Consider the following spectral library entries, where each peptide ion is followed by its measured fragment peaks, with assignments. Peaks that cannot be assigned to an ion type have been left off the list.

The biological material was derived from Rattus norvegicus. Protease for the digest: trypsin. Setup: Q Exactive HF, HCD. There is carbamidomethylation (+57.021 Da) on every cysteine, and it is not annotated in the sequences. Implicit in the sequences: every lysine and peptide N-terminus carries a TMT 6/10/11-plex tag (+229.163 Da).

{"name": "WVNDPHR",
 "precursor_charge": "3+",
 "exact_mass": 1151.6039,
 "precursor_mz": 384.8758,
 "peaks": [[110.072,100,"imm H"],[112.087,5,"imm R-NH3"],[158.092,6,"y1-NH3+"],[175.119,25,"y1+"],[205.119,22,"y3++"],[230.171,23,"whole tag"],[312.178,18,"y2+"],[388.254,2,"a1+"],[409.230,19,"y3+"],[416.245,13,"b1+"],[515.318,10,"b2+"],[629.360,5,"b3+"],[727.365,3,"b4-NH3+"],[744.392,10,"b4+"]]}
Probability: 99%

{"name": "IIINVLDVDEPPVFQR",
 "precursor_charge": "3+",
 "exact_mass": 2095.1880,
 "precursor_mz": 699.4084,
 "peaks": [[102.055,17,"imm E"],[120.081,100,"imm F"],[230.171,48,"whole tag"],[343.256,10,"b1+"],[372.214,23,"y6++"],[450.246,12,"y3+"],[456.339,20,"b2+"],[569.422,21,"b3+"],[646.372,17,"y5+"],[743.423,74,"y6+"],[782.535,49,"b5+"],[872.466,18,"y7+"],[987.488,24,"y8+"],[1010.653,24,"b7+"],[1201.587,14,"y10+"]]}
Probability: 99%

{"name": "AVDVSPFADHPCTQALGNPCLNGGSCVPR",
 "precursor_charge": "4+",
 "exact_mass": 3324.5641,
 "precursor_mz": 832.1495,
 "peaks": [[110.072,9,"imm H"],[175.119,11,"y1+"],[230.096,26,"PC-CO internal"],[230.171,9,"whole tag"],[255.144,7,"y2-NH3+"],[258.091,43,"PC internal"],[272.172,53,"y2+"],[371.177,12,"PCL internal"],[371.242,8,"y3+"],[400.278,6,"b2+"],[485.219,11,"NPCL internal"],[515.304,25,"b3+"],[531.273,9,"y4+"],[558.234,6,"PCTQA internal"],[600.271,17,"y11-NH3++"],[608.782,62,"y11++"],[614.373,15,"b4+"],[618.304,11,"y5+"],[634.830,7,"b10++"],[675.326,20,"y6+"],[701.406,26,"b5+"],[732.348,65,"y7+"],[763.372,10,"b12++"],[804.892,9,"b13-H2O++"],[813.896,9,"b13++"],[814.393,10,"b13++ M+1"],[829.364,12,"y8-NH3+"],[846.390,100,"y8+"],[868.922,13,"b14-H2O++"],[877.923,39,"b14++"],[904.434,7,"b15-H2O++"],[913.443,88,"b15++"],[942.448,11,"y9-NH3+"],[959.474,64,"y9+"],[969.987,36,"b16++"],[998.497,39,"b17++"],[1047.011,8,"b18-NH3++"],[1055.517,90,"b18++"],[1119.505,19,"y10+"],[1131.595,19,"b9+"],[1199.533,6,"y11-NH3+"],[1216.557,36,"y11+"],[1268.650,26,"b10+"]]}
Probability: 99%

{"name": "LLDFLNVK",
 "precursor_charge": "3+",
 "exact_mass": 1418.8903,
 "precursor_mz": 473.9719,
 "peaks": [[120.081,49,"imm F"],[201.125,2,"LD-CO internal"],[228.135,4,"LN internal"],[229.118,1,"LD internal"],[230.170,23,"whole tag"],[315.260,2,"a1+"],[343.255,13,"b1+"],[376.276,81,"y1+"],[456.341,8,"b2+"],[571.366,100,"b3+"],[589.389,44,"y3+"],[685.443,4,"y4-NH3+"],[690.440,10,"a4+"],[702.471,3,"y4+"],[718.436,68,"b4+"],[831.518,14,"b5+"],[945.563,9,"b6+"]]}
Probability: 99%